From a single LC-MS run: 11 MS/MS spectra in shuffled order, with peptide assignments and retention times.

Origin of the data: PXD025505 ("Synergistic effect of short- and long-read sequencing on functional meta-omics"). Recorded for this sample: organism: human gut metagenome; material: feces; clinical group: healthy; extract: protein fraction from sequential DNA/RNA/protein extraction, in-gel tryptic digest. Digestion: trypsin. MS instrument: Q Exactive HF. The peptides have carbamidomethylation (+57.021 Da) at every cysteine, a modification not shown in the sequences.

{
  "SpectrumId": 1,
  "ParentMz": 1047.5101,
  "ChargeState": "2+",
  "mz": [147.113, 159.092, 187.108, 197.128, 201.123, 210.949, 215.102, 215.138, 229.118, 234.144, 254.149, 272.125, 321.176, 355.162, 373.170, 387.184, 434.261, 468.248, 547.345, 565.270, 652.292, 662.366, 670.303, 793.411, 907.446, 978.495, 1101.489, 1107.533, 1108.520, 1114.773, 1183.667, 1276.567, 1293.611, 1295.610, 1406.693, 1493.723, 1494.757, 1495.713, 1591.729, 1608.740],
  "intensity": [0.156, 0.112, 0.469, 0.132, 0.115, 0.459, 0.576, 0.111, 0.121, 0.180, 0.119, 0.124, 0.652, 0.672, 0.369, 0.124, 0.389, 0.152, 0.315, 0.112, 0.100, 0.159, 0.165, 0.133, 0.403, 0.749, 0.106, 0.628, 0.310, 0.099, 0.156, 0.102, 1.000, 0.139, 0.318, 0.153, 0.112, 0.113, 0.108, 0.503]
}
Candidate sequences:
1. DVGTIDSLWEANMDLLSSK - 0.99
Explained peaks: 1293.61 y11 | 978.50 y9 | 355.16 b4-H2O | 321.18 y3 | 1107.53 y10 | 215.10 b2 | 1608.74 y14 | 187.11 a2 | 907.45 y8 | 434.26 y4 | 373.17 b4 | 1406.69 y12 | 547.35 y5 | 234.14 y2 | 670.30 b7-H2O | 662.37 y6 | 147.11 y1 | 1493.72 y13 | 468.25 b5-H2O | 793.41 y7 | 197.13 internal TI-H2O | 272.13 b3 | 387.18 internal GTID | 229.12 internal ID | 201.12 internal SL | 159.09 Imm-W | 215.14 internal TI | 1591.73 y14-NH3
Elution time: 106.4 minutes

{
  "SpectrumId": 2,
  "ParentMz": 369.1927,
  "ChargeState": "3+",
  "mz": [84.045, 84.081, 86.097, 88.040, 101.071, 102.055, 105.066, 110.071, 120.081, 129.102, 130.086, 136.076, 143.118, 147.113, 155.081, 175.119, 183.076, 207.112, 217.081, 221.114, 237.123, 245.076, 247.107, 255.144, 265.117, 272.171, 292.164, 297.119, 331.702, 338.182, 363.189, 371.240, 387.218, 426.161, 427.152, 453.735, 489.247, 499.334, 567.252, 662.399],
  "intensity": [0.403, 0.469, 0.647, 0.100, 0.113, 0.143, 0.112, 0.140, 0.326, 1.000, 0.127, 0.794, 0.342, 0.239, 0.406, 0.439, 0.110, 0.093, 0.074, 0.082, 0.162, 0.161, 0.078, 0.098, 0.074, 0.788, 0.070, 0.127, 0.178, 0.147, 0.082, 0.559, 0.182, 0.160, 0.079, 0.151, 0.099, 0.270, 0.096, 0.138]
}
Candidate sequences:
1. QADEYKVPR - 0.99
Explained peaks: 136.08 Imm-Y | 272.17 y2 | 371.24 y3 | 84.08 Imm-K-NH3 | 175.12 y1 | 84.05 Imm-E-H2O | 499.33 y4 | 387.22 y6-H2O 2+ | 331.70 y5 2+ | 245.08 internal DE | 426.16 b4-H2O | 453.74 y7 2+ | 102.06 Imm-E | 662.40 y5 | 297.12 b3-H2O | 101.07 a1 | 183.08 b2-NH3 | 88.04 Imm-D | 255.14 y2-NH3 | 363.19 prec-H2O 3+ | 217.08 internal DE-CO | 292.16 internal YK
Elution time: 19.4 minutes

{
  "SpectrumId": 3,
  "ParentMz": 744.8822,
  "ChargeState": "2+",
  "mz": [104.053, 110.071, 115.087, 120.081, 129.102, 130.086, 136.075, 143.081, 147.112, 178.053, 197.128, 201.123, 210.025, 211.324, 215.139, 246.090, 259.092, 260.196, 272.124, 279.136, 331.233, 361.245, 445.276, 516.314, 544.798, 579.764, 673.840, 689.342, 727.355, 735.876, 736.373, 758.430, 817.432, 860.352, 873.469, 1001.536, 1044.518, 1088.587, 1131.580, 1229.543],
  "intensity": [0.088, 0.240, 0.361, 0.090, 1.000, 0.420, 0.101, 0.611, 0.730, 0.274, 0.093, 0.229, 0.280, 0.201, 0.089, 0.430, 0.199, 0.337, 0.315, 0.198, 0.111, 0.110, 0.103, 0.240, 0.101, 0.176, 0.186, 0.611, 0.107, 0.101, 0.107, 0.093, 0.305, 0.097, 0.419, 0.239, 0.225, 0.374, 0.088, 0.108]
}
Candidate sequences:
1. AAEESKDEIANALK - 0.99
Explained peaks: 129.10 y1-H2O | 147.11 y1 | 143.08 b2 | 130.09 y1-NH3 | 873.47 y8 | 1088.59 y10 | 115.09 a2 | 260.20 y2 | 272.12 b3 | 516.31 y5 | 259.09 internal EE | 673.84 y12 2+ | 579.76 b11 2+ | 331.23 y3 | 1229.54 b12 | 736.37 prec-NH3 2+ | 445.28 y4 | 544.80 y10 2+ | 735.88 prec-H2O 2+ | 860.35 b8 | 758.43 y7
Elution time: 34.6 minutes

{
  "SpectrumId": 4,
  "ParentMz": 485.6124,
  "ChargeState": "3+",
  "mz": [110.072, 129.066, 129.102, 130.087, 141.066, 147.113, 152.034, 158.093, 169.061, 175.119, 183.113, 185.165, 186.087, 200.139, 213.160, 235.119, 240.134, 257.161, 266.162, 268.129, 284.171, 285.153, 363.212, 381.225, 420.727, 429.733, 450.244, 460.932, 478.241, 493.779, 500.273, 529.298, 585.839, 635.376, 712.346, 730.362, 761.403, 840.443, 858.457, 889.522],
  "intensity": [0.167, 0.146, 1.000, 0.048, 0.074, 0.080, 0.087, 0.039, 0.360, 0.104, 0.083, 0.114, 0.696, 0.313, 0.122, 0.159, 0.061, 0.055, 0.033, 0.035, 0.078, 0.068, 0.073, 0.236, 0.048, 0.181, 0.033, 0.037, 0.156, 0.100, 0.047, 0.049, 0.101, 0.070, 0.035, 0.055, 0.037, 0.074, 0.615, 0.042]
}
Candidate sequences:
1. GQVLAKPGSVHPHK - 0.99
Explained peaks: 129.10 y1-H2O | 186.09 b2 | 858.46 y8 | 169.06 b2-NH3 | 200.14 internal AK | 381.23 y3 | 429.73 y8 2+ | 110.07 Imm-H | 235.12 internal HP | 478.24 internal PGSVH | 213.16 internal VL | 185.17 internal VL-CO | 585.84 y11 2+ | 493.78 y9 2+ | 147.11 y1 | 284.17 y2 | 840.44 y8-H2O | 363.21 y3-H2O | 635.38 y12 2+ | 285.15 b3 | 257.16 a3 | 529.30 y10 2+ | 130.09 y1-NH3 | 420.73 y8-H2O 2+ | 500.27 y4-H2O | 158.09 a2 | 761.40 y7 | 268.13 b3-NH3 | 266.16 y2-H2O
Elution time: 14.9 minutes

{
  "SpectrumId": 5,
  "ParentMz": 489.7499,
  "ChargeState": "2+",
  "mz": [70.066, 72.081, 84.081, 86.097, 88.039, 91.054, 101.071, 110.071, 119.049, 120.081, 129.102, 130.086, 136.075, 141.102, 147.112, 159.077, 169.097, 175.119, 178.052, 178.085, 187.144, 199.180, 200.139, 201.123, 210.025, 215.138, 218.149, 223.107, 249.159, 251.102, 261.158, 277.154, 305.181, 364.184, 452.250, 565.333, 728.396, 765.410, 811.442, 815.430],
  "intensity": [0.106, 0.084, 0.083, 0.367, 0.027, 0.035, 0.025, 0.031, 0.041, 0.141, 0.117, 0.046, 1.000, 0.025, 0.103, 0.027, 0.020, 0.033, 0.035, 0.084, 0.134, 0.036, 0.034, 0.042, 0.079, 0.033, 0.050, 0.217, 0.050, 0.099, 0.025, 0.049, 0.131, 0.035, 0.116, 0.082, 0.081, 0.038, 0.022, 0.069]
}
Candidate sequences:
1. YSYLFSAK - 0.99
Explained peaks: 136.08 Imm-Y | 86.10 Imm-L/I | 223.11 a2 | 120.08 Imm-F | 305.18 y3 | 129.10 y1-H2O | 452.25 y4 | 147.11 y1 | 251.10 b2 | 84.08 Imm-K-NH3 | 565.33 y5 | 728.40 y6 | 815.43 y7 | 218.15 y2 | 249.16 internal YL-CO | 277.15 internal YL | 130.09 y1-NH3 | 201.12 y2-NH3 | 364.18 internal SYL | 200.14 y2-H2O | 159.08 internal SA | 261.16 internal LF
Elution time: 50.6 minutes

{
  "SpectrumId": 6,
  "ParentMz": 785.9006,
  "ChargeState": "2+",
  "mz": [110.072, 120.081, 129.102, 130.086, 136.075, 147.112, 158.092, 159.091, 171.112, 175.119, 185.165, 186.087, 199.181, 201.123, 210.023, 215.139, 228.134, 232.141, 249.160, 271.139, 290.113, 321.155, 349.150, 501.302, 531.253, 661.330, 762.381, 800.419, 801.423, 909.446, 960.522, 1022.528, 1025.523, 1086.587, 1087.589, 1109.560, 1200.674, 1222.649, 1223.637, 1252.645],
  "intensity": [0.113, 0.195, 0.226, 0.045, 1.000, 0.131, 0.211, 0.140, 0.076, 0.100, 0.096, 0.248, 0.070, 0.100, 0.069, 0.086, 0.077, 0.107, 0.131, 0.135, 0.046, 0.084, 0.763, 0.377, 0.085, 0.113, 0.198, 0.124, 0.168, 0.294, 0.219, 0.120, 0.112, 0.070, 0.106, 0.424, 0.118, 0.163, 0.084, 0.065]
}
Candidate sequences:
1. NAYISIFTCPSVAK - 0.99
Explained peaks: 136.08 Imm-Y | 349.15 b3 | 1109.56 y10 | 501.30 y5 | 909.45 y8 | 186.09 b2 | 129.10 y1-H2O | 158.09 a2 | 762.38 y7 | 120.08 Imm-F | 1222.65 y11 | 147.11 y1 | 1022.53 y9 | 661.33 y6 | 201.12 y2-NH3 | 531.25 b5-H2O | 321.16 a3 | 171.11 internal VA | 130.09 y1-NH3
Elution time: 71.9 minutes

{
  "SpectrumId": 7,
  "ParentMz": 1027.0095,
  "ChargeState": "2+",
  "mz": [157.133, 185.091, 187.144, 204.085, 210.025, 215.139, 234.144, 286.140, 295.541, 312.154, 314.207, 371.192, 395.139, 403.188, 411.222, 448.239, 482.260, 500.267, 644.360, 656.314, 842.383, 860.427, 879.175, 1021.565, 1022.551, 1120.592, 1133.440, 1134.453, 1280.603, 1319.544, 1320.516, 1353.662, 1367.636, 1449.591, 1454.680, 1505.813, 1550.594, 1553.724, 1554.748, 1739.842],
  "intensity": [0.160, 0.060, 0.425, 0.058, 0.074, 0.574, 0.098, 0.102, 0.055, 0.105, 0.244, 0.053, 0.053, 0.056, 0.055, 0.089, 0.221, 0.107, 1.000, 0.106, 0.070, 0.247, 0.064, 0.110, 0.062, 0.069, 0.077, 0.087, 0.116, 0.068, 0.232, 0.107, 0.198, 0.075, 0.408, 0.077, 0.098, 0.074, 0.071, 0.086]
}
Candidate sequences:
1. TLVADVSSCFLSEPVDVSK - 0.99
Explained peaks: 644.36 y6 | 215.14 b2 | 187.14 a2 | 1454.68 y13 | 860.43 y8 | 314.21 b3 | 482.26 b5-H2O | 1367.64 y12 | 1280.60 b12 | 500.27 b5 | 312.15 internal PVD | 286.14 internal VAD | 234.14 y2 | 448.24 y4 | 1739.84 y16 | 1553.72 y14 | 1120.59 y10 | 411.22 internal PVDV | 395.14 internal SCF
Elution time: 85.6 minutes

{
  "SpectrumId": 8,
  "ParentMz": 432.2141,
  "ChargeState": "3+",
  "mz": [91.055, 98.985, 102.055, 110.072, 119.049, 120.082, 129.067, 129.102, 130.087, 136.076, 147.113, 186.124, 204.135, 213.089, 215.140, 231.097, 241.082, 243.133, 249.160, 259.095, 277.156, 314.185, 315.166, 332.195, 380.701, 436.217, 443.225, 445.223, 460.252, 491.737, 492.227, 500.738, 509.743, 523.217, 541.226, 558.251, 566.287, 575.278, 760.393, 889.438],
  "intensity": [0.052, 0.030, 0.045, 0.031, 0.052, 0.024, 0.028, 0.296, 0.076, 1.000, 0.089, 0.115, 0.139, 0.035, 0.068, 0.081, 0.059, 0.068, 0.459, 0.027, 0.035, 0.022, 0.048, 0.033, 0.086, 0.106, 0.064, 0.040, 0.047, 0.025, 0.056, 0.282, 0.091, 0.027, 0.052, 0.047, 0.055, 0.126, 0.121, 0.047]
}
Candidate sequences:
1. YIEEGKDQQGK - 0.99
Explained peaks: 136.08 Imm-Y | 249.16 a2 | 129.10 y1-H2O | 500.74 y9-H2O 2+ | 204.14 y2 | 575.28 y5 | 760.39 y7 | 186.12 y2-H2O | 436.22 y8-H2O 2+ | 509.74 y9 2+ | 147.11 y1 | 380.70 y7 2+ | 231.10 internal EE-CO | 130.09 y1-NH3 | 243.13 internal IE | 215.14 internal IE-CO | 443.23 y4-NH3 | 241.08 internal EE-H2O | 566.29 y10 2+ | 315.17 y3-NH3 | 889.44 y8 | 558.25 y5-NH3 | 460.25 y4 | 102.06 Imm-E | 445.22 y8 2+ | 277.16 b2 | 332.20 y3 | 259.10 internal EE | 314.19 y3-H2O
Elution time: 12.8 minutes

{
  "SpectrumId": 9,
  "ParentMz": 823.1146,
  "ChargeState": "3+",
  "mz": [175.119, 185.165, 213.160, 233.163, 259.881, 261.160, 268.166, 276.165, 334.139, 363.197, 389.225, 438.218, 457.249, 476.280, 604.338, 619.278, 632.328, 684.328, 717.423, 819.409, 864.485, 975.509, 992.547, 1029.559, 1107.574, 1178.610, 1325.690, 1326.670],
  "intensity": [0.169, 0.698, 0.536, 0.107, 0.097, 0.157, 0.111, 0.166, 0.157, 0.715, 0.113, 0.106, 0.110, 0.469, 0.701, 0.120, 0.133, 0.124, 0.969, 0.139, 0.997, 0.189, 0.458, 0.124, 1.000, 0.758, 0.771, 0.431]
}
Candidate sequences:
1. VLFDSSIGPLLFADQFLQLSTR - 0.99
Explained peaks: 1107.57 y9 | 864.49 y7 | 717.42 y6 | 1325.69 y11 | 1178.61 y10 | 363.20 y3 | 604.34 y5 | 185.17 a2 | 213.16 b2 | 476.28 y4 | 992.55 y8 | 175.12 y1 | 276.17 y2 | 334.14 internal FAD | 261.16 internal LF | 1029.56 b10 | 268.17 internal IGP | 233.16 internal LF-CO
Elution time: 114.2 minutes

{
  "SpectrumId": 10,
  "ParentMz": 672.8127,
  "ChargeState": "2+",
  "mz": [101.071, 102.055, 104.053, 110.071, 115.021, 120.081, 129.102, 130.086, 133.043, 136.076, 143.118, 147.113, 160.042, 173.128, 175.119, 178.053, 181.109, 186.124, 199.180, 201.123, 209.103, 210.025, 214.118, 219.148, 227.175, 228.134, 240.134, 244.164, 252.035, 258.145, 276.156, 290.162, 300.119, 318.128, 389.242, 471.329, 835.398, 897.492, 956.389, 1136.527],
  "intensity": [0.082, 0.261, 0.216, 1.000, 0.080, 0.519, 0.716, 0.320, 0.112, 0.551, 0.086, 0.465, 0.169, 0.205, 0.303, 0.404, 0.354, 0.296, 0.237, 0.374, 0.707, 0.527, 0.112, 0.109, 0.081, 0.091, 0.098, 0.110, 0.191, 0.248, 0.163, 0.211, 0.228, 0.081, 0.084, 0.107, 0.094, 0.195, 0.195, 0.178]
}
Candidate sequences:
1. HAVSDWMEIEK - 0.90
Explained peaks: 110.07 Imm-H | 129.10 y1-H2O | 209.10 b2 | 147.11 y1 | 181.11 a2 | 130.09 y1-NH3 | 102.06 Imm-E | 258.15 y2-H2O | 104.05 Imm-M | 290.16 b3-H2O | 956.39 b8 | 1136.53 y9 | 276.16 y2 | 835.40 y6 | 389.24 y3 | 318.13 internal WM
Elution time: 49.3 minutes

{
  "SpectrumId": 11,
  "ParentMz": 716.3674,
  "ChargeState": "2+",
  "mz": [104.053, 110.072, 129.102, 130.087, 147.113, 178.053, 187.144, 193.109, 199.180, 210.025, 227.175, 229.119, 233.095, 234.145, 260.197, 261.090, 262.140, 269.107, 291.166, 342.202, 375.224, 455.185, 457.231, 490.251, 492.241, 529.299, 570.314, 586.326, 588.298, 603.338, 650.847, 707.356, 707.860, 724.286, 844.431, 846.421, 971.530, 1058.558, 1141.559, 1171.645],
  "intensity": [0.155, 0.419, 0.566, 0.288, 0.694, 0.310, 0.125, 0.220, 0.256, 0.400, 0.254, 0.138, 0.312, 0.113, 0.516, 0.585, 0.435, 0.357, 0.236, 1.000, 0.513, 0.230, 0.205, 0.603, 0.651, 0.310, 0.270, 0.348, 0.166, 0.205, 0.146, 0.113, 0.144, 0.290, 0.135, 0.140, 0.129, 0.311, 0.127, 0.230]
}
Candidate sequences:
1. MELSNLRPAEGSK - 0.99
Explained peaks: 147.11 y1 | 261.09 b2 | 129.10 y1-H2O | 586.33 y11 2+ | 233.10 a2 | 1058.56 y10 | 130.09 y1-NH3 | 291.17 y3 | 1171.65 y11 | 588.30 y6 | 104.05 Imm-M | 650.85 y12 2+ | 707.86 prec-NH3 2+ | 844.43 b7 | 971.53 y9 | 1141.56 b10 | 707.36 prec-H2O 2+ | 234.15 y2
Elution time: 35.1 minutes